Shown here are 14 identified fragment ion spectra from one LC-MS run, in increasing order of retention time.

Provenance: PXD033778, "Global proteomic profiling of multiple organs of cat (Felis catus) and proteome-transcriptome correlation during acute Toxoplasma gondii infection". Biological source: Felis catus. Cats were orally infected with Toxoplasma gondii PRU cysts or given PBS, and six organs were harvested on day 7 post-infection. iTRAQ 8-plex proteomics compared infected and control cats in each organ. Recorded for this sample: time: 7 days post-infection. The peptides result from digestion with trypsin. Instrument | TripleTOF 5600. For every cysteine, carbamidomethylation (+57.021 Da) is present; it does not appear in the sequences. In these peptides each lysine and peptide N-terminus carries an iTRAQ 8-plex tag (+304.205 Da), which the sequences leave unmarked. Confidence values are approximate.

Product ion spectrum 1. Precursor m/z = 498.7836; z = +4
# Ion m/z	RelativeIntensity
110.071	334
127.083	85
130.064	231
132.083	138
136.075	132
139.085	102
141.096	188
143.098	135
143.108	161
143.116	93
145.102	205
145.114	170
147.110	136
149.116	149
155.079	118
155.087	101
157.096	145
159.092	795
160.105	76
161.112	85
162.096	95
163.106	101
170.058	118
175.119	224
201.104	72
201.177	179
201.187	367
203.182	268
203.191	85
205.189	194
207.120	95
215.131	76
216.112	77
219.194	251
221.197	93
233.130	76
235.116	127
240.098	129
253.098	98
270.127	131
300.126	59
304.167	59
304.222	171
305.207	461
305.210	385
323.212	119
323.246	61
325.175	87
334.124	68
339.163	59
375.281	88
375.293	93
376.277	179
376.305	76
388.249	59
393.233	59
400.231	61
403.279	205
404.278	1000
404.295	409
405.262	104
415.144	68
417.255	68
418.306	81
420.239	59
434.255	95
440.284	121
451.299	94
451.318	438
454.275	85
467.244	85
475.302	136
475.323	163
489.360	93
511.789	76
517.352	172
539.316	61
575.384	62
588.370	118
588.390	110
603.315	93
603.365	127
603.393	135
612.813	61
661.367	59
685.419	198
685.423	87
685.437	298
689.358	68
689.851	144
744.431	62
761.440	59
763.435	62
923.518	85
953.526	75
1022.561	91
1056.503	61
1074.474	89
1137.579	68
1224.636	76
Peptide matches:
- VLPGPSDDWNKR (confidence 99%)
Calculated monoisotopic mass: 1991.1050 Da
Precursor mass error: +0.2 ppm
Intensity explained: 23%
Bonds covered: 7 of 11
Protein: PDZ domain-containing protein (SYNPO2, A0ABI7XM53)
Position in protein: 1169-1180
Residues whose order the peaks leave open: L2-P3, G4-P5, W9-K11
Peak annotations:
Imm-W 159.092
y1 175.119
whole tag 305.210
a1 376.277
b1 404.278
y4++ 454.275
a2 489.360
y5++ 511.789
y7++ 612.813
y9++ 689.851
y5 1022.561
y6 1137.579
y7 1224.636

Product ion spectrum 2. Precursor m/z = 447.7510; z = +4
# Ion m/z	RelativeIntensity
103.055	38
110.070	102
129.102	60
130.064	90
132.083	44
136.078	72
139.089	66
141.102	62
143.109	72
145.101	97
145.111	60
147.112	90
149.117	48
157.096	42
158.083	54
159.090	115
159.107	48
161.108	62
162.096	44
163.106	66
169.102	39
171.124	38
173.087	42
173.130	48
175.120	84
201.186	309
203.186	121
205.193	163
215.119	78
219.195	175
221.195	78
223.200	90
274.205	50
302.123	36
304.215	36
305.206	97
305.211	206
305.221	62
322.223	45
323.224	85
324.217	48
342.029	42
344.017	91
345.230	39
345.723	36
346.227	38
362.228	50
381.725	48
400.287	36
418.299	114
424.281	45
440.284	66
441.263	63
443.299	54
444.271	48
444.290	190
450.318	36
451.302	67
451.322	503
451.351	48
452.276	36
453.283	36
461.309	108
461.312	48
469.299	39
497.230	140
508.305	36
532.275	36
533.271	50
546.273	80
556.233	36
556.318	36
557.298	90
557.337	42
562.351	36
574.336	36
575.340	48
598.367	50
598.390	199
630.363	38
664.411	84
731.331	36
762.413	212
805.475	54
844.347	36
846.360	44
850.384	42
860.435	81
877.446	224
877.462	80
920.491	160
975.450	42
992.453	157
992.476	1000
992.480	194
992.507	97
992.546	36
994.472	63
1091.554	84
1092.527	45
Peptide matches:
- RWDDDVVFK (confidence 99%)
Calculated monoisotopic mass: 1786.9827 Da
Precursor mass error: -4.4 ppm
Intensity explained: 32%
Bonds covered: 7 of 8
Protein: Spliceosome-associated protein CWC15 homolog (CWC15, A0ABI7XS95)
Position in protein: 189-197
Residues whose order the peaks leave open: W2-D3
Peak annotations:
Imm-W 159.090
whole tag 305.211
y1 451.322
b1 461.312
b6++ 546.273
y2 598.390
b2-NH3 630.363
b3 762.413
b4-NH3 860.435
b4 877.446
b5-NH3 975.450
b5 992.476
b6 1091.554

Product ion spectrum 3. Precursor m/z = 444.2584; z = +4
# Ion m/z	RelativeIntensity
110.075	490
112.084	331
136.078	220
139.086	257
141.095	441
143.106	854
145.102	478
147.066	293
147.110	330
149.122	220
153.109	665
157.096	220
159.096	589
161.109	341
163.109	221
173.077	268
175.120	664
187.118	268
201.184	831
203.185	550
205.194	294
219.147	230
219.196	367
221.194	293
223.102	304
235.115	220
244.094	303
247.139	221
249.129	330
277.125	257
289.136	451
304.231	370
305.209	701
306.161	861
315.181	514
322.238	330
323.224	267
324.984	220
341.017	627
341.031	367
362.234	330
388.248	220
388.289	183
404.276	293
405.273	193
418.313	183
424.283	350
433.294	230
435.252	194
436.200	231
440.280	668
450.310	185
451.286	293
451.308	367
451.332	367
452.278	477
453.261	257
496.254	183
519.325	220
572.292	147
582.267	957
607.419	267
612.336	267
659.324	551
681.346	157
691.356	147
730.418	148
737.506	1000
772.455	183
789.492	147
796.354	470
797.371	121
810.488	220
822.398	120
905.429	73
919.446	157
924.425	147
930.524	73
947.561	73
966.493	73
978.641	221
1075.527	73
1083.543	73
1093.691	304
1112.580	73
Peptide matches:
- KLQDVFEMR (confidence 99%)
Calculated monoisotopic mass: 1773.0068 Da
Precursor mass error: -1.3 ppm
Intensity explained: 19%
Bonds covered: 7 of 8
Residues whose order the peaks leave open: F6-E7
Peak annotations:
y1 175.120
y2-NH3 289.136
y2 306.161
y4 582.267
y5 681.346
b1 737.506
y6 796.354
y7 924.425
b3 978.641
b4 1093.691

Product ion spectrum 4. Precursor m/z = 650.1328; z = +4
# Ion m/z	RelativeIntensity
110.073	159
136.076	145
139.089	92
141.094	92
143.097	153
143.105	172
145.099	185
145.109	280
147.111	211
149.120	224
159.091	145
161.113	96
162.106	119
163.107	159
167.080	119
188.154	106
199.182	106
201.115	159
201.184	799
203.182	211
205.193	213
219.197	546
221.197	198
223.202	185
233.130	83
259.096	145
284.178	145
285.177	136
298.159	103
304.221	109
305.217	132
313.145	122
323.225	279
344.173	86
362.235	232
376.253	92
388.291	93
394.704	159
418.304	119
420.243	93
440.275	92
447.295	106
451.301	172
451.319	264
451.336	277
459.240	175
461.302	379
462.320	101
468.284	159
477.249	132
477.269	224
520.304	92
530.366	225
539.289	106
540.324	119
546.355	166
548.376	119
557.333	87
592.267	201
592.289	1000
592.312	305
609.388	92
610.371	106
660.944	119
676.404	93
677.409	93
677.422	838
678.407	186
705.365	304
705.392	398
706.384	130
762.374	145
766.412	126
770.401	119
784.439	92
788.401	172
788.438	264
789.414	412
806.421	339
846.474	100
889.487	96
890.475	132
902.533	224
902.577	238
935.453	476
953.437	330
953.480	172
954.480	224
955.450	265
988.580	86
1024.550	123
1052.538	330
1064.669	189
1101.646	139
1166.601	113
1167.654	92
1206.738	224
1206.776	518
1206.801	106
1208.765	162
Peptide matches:
- GDDITM[+15.9949]VLILPKPEK (confidence 99%)
Calculated monoisotopic mass: 2596.5278 Da
Precursor mass error: -9.9 ppm
Intensity explained: 22%
Bonds covered: 10 of 14
Protein: Serpin family C member 1 (SERPINC1, A0ABI7WBG2)
Position in protein: 353-367
Residues whose order the peaks leave open: P11-K12, P13-E14
Peak annotations:
b1 362.235
y1 451.319
b2 477.269
y4-H2O++ 546.355
b3 592.289
y3 677.409
b4 705.365
b5-H2O 788.401
b5 806.421
b6-H2O 935.453
b6 953.437
b7 1052.538
y5 1206.776

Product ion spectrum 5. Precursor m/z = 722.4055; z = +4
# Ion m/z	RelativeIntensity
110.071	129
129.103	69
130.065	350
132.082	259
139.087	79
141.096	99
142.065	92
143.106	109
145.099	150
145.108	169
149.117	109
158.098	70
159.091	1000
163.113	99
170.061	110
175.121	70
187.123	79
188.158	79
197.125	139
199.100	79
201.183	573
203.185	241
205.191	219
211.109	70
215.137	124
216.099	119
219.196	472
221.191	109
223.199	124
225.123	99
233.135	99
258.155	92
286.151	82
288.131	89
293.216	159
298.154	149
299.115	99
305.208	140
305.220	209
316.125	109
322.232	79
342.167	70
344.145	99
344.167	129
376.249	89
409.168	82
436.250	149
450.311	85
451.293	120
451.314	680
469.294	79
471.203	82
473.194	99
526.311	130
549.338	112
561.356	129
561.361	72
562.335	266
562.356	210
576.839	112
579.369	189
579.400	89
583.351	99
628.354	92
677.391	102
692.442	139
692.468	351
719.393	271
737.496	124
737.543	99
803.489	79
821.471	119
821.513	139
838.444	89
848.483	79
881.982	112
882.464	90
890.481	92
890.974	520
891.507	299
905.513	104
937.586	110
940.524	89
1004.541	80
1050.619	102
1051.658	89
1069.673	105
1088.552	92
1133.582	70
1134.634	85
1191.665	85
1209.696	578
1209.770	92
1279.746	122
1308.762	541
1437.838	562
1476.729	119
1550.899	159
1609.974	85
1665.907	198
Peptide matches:
- KAENTGVELDDVWELQK (confidence 99%)
Calculated monoisotopic mass: 2885.5903 Da
Precursor mass error: +0.9 ppm
Intensity explained: 41%
Bonds covered: 15 of 16
Protein: Spectrin alpha, erythrocytic 1 (SPTA1, A0ABI7X200)
Position in protein: 1121-1137
Residues whose order the peaks leave open: A2-E3
Peak annotations:
Imm-W 159.091
whole tag 305.208
internal LDD 344.145
y1 451.314
b3++ 469.294
b4++ 526.311
y2-H2O 561.361
y2-NH3 562.356
b5++ 576.839
y2 579.369
y3 692.468
b8++ 719.393
b1 737.496
y4-H2O 803.489
y4 821.513
b11-H2O++ 881.982
b11-NH3++ 882.464
b11++ 890.974
b3 937.586
b12++ 940.524
b6-H2O 1191.665
b6 1209.696
b7 1308.762
b8 1437.838
b9 1550.899
b10 1665.907

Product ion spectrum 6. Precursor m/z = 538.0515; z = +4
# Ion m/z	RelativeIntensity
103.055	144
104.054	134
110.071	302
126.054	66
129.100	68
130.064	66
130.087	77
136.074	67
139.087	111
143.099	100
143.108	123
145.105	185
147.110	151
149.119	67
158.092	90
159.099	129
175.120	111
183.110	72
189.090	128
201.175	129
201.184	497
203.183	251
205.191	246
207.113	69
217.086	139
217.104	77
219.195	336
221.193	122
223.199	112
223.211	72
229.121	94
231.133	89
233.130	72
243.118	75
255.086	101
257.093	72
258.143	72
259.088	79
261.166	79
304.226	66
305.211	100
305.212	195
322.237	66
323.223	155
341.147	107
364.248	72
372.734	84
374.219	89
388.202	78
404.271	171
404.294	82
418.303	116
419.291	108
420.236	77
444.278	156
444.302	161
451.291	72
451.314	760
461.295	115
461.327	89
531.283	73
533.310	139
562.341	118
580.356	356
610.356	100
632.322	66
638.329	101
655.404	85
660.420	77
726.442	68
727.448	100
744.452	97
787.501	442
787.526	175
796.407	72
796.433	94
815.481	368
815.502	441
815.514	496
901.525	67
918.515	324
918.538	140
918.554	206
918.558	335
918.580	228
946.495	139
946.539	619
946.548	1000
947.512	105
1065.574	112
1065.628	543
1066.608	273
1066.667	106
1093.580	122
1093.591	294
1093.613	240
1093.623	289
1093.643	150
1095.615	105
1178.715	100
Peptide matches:
- RPVSAMFIFSEEK (confidence 99%)
Calculated monoisotopic mass: 2148.1863 Da
Precursor mass error: -4.4 ppm
Intensity explained: 24%
Bonds covered: 7 of 12
Protein: HMG box domain-containing protein (UBTF, A0ABI7WNL0)
Position in protein: 405-417
Residues whose order the peaks leave open: R1-S4, I8-F9, S10-E11
Peak annotations:
Imm-M 104.054
internal VSA 258.143
whole tag 305.212
b4++ 372.734
y1 451.314
y2-H2O 562.341
y2 580.356
b4-H2O 726.442
b4-NH3 727.448
a5 787.501
y4 796.433
b5 815.502
b6 946.548
b7 1093.613

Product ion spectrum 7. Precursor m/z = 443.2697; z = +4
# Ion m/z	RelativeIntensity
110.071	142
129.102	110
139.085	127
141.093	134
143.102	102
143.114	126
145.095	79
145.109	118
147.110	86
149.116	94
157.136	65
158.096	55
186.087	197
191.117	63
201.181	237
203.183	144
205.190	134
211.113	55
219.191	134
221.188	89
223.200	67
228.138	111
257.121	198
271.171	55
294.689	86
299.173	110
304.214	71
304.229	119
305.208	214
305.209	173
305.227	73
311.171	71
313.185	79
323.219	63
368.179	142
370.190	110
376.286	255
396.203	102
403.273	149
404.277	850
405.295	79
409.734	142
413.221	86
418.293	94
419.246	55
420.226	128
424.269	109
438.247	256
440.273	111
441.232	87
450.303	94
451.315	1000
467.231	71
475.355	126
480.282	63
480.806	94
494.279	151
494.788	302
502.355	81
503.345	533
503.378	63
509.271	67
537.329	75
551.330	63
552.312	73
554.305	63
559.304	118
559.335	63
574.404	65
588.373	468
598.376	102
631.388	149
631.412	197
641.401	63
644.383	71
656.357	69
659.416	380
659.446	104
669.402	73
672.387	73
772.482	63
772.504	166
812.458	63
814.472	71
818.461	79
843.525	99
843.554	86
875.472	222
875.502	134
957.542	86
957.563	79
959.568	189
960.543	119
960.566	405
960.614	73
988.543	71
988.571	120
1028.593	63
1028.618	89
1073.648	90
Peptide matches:
- DRLEGLLAFK (confidence 99%)
Calculated monoisotopic mass: 1769.0661 Da
Precursor mass error: -9.2 ppm
Intensity explained: 18%
Bonds covered: 6 of 9
Protein: AU RNA binding methylglutaconyl-CoA hydratase (AUH, A0ABI7WX74)
Position in protein: 320-329
Residues whose order the peaks leave open: D1-E4
Peak annotations:
whole tag 305.209
b4++ 409.734
b5++ 438.247
y1 451.315
b6++ 494.788
b7++ 551.330
b2-NH3 559.304
y2 598.376
b3-NH3 672.387
b4 818.461
b6 988.571

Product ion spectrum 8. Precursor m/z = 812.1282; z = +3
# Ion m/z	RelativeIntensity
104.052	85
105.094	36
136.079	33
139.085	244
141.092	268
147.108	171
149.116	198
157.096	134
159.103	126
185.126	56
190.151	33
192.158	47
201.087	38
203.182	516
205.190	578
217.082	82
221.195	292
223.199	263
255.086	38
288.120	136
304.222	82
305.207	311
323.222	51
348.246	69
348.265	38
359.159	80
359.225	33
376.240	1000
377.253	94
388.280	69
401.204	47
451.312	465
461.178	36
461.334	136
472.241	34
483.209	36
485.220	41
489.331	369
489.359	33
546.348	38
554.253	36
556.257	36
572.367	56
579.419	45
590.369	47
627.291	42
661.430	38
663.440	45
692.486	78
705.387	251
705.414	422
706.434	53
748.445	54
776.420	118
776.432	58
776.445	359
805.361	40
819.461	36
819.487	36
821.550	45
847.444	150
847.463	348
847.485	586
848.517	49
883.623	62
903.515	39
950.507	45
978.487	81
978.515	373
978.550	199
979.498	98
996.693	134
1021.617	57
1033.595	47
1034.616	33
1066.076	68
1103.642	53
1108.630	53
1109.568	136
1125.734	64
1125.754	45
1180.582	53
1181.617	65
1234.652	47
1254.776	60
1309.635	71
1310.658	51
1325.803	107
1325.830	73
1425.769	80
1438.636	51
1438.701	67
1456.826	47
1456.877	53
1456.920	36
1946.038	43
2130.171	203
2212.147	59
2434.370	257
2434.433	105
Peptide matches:
- AITDAAMMAEELKK (confidence 99%)
Calculated monoisotopic mass: 2433.3739 Da
Precursor mass error: -4.6 ppm
Intensity explained: 33%
Bonds covered: 11 of 13
Residues whose order the peaks leave open: A1-I2, T3-D4
Peak annotations:
Imm-M 104.052
internal TDA 288.120
internal ITDA 401.204
y1 451.312
a2 461.334
b2 489.331
b3-H2O 572.367
b4 705.414
b5 776.445
a6 819.487
b6 847.485
y2 883.623
b7 978.515
y3 996.693
b8 1109.568
y4 1125.754
b9 1180.582
y5 1254.776
b10 1309.635
y6 1325.830
b11 1438.701
y7 1456.877
y12 1946.038
precursor 2434.370

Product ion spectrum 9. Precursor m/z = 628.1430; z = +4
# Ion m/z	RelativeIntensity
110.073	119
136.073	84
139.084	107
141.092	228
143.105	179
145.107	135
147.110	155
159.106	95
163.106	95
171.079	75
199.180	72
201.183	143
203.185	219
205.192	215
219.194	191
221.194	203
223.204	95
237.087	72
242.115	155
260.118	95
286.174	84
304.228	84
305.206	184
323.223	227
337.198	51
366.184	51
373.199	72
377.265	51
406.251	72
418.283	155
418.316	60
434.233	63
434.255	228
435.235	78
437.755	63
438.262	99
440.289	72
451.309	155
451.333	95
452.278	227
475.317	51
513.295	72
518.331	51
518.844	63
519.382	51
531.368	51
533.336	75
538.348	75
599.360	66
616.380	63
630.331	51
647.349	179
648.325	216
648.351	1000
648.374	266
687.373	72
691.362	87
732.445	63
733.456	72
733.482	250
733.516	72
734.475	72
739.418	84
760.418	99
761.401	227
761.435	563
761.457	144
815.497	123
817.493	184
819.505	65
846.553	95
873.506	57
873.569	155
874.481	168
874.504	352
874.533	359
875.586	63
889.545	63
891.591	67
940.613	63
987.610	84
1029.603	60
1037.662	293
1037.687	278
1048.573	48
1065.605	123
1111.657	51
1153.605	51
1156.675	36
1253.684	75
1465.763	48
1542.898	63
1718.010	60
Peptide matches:
- EVDILISTALIPGKK (confidence 90%)
Calculated monoisotopic mass: 2508.5659 Da
Precursor mass error: -9.2 ppm
Intensity explained: 22%
Bonds covered: 6 of 14
Protein: proton-translocating NAD(P)(+) transhydrogenase (NNT, A0ABI7ZK95)
Position in protein: 312-326
Residues whose order the peaks leave open: V2-D3, S7-I11, P12-K15
Peak annotations:
internal TAL 286.174
b1 434.255
b3-H2O 630.331
b3 648.351
b4 761.435
b5 874.533
b6 987.610
y4 1037.687

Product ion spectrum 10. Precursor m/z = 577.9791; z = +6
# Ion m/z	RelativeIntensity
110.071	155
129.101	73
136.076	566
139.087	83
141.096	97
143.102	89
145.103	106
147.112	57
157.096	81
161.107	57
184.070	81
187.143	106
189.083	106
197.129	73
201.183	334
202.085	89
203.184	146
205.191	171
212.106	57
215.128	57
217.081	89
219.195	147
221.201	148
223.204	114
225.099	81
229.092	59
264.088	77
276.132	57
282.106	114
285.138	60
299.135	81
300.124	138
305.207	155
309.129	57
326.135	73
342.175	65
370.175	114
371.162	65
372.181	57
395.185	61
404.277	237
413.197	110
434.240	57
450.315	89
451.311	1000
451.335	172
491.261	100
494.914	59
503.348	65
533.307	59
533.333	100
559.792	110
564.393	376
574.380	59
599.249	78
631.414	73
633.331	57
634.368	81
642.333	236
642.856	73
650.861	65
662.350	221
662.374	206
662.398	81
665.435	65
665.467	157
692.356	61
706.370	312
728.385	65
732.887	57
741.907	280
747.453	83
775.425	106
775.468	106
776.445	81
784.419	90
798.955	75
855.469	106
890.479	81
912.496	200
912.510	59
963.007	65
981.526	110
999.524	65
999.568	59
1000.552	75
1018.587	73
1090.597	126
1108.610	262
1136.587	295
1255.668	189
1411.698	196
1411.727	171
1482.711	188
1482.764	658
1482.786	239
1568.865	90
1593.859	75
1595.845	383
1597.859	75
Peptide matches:
- VEEIHSHFQALISEINNPSNAYTLK (confidence 99%)
Calculated monoisotopic mass: 3461.8404 Da
Precursor mass error: -2.7 ppm
Intensity explained: 47%
Bonds covered: 13 of 24
Protein: Serpin B10 (SERPINB10, A0ABI7X796)
Position in protein: 84-108
Residues whose order the peaks leave open: I4-H5, I12-E14, I15-T23
Peak annotations:
Imm-H 110.071
Imm-Y 136.076
internal SE 217.081
internal HS 225.099
internal NN 229.092
internal FQ 276.132
internal NPS 299.135
internal INN 342.175
internal PSNA 370.175
b1 404.277
y1 451.311
b6-H2O++ 491.261
b2 533.333
b7-H2O++ 559.792
y2 564.393
b8-H2O++ 633.331
a3 634.368
b8++ 642.333
b3 662.374
b9++ 706.370
b10-H2O++ 732.887
b5 912.510
b14++ 963.007
b6-H2O 981.526
b6 999.524
y17++ 1090.597
a7 1108.610
b7 1136.587
b9 1411.727
b10 1482.764
b11 1595.845

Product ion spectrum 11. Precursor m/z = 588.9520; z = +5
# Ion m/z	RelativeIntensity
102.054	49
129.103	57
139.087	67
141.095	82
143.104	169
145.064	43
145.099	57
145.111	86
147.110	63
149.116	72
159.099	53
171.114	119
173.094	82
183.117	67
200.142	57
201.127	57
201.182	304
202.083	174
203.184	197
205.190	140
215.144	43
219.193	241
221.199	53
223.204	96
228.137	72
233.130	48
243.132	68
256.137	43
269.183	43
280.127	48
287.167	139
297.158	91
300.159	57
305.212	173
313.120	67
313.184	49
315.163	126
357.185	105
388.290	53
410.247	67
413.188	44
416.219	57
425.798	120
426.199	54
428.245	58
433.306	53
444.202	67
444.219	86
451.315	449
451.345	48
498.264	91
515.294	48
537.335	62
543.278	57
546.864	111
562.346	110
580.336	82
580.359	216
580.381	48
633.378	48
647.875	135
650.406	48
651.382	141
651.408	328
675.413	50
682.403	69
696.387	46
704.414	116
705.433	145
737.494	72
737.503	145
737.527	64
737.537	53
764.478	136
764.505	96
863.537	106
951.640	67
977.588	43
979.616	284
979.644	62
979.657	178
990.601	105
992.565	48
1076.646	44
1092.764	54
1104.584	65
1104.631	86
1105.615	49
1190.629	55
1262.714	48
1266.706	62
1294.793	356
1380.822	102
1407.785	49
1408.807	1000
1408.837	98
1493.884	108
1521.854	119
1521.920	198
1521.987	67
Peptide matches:
- KLELSDNIISGGLEVLAEK (confidence 99%)
Calculated monoisotopic mass: 2939.7311 Da
Precursor mass error: -2.5 ppm
Intensity explained: 30%
Bonds covered: 12 of 18
Protein: Acidic leucine-rich nuclear phosphoprotein 32 family member (ANP32E, A0ABI8ABQ6)
Position in protein: 68-86
Residues whose order the peaks leave open: S5-D6, I9-E14
Peak annotations:
Imm-E 102.054
internal SGG 202.083
whole tag 305.212
internal ISGG 315.163
b2++ 425.798
y1-H2O 433.306
y1 451.315
b4++ 546.864
y2-H2O 562.346
y2 580.359
y3-H2O 633.378
y3 651.408
b1 737.503
y4 764.478
y5 863.537
a3 951.640
b3 979.644
b6 1294.793
a7 1380.822
b7 1408.837
b8 1521.920

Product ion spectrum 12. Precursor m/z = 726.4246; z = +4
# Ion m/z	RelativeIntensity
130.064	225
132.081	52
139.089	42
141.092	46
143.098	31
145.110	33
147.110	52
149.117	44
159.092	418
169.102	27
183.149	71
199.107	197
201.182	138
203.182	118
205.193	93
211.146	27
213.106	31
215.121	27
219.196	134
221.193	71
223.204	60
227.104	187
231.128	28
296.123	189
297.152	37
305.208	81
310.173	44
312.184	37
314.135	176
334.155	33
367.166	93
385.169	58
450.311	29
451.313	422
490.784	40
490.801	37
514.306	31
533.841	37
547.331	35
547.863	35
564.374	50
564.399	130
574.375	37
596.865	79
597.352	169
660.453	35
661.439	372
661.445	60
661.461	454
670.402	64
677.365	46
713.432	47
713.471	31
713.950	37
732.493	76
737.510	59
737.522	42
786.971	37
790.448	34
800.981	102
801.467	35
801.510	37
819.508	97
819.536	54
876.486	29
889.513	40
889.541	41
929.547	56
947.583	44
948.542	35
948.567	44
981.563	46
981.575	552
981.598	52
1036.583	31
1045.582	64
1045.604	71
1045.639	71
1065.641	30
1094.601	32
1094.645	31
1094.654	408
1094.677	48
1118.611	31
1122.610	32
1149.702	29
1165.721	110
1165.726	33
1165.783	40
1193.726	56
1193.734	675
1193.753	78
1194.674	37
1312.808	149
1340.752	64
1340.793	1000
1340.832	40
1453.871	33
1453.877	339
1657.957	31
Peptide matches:
- KEDLVFIFWAPESAPLK (confidence 99%)
Calculated monoisotopic mass: 2901.6772 Da
Precursor mass error: -2.7 ppm
Intensity explained: 54%
Bonds covered: 14 of 16
Protein: ADF-H domain-containing protein (CFL2, A0ABI7WY90)
Position in protein: 96-112
Residues whose order the peaks leave open: E2-D3, W9-A10
Peak annotations:
Imm-W 159.092
internal PE-CO 199.107
internal PE 227.104
internal PES-H2O 296.123
internal PES 314.135
internal FW 334.155
internal APES 385.169
y1 451.313
y7-H2O++ 514.306
y2 564.399
y3 661.461
y4 732.493
b1 737.510
b8++ 800.981
y5-H2O 801.510
y5 819.536
b10++ 929.547
y6 948.567
b3 981.575
y7 1045.604
b4 1094.677
b5 1193.734
a6 1312.808
b6 1340.793
b7 1453.877

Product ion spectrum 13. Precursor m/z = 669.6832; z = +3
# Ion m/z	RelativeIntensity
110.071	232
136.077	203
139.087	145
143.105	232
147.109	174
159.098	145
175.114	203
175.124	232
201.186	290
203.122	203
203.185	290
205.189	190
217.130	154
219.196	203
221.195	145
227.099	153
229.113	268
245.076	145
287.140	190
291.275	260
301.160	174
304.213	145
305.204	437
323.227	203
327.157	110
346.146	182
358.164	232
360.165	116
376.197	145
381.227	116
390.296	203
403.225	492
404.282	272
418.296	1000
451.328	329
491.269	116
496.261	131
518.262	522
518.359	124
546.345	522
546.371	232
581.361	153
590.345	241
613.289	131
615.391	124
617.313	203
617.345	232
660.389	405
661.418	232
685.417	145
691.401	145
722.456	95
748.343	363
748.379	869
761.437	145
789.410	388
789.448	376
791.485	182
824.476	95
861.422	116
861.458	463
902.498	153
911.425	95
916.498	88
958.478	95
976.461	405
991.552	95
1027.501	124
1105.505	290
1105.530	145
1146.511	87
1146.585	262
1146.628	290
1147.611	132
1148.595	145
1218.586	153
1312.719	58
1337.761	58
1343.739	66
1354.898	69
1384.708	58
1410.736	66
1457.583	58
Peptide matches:
- LQNEIEDLMVDVER (confidence 99%)
Calculated monoisotopic mass: 2006.0297 Da
Precursor mass error: -1.0 ppm
Intensity explained: 37%
Bonds covered: 11 of 13
Protein: Myosin-7 (MYH7, A0ABI7YM36)
Position in protein: 1421-1434
Residues whose order the peaks leave open: V12-R14
Peak annotations:
y2-NH3 287.140
a1 390.296
y3 403.225
b1 418.296
y4 518.262
a2 518.359
b2 546.345
y5 617.313
b3 660.389
y6 748.379
a4 761.437
b4 789.448
y7 861.458
y8-H2O 958.478
y8 976.461
y9 1105.530
b7 1146.585
y10 1218.586

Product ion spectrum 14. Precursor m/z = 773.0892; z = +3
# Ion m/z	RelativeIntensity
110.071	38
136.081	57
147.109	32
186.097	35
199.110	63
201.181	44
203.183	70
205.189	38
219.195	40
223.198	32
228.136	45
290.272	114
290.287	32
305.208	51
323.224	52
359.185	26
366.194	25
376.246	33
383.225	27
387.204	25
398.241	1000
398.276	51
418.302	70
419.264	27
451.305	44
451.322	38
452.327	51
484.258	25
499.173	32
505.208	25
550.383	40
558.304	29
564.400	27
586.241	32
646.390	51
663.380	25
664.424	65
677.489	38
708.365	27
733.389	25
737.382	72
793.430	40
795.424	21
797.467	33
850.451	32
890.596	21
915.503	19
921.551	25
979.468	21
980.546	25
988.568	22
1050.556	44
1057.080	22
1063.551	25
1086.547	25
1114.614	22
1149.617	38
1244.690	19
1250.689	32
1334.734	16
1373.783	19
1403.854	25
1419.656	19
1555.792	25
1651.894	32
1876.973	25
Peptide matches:
- ADM[+15.9949]VIEAVFEDLNVK (confidence 90%)
Calculated monoisotopic mass: 2316.2497 Da
Precursor mass error: -1.7 ppm
Intensity explained: 12%
Bonds covered: 8 of 14
Protein: enoyl-CoA hydratase (HADHA, A0ABI7XMS2)
Position in protein: 441-455
Residues whose order the peaks leave open: D2-V4, E6-A7, F9-L12
Peak annotations:
b1 376.246
y1 451.322
y2 550.383
y3 664.424
b4 737.382
b5 850.451
b6-CH4SO 915.503
b7 1050.556
b8 1149.617
y8-NH3 1250.689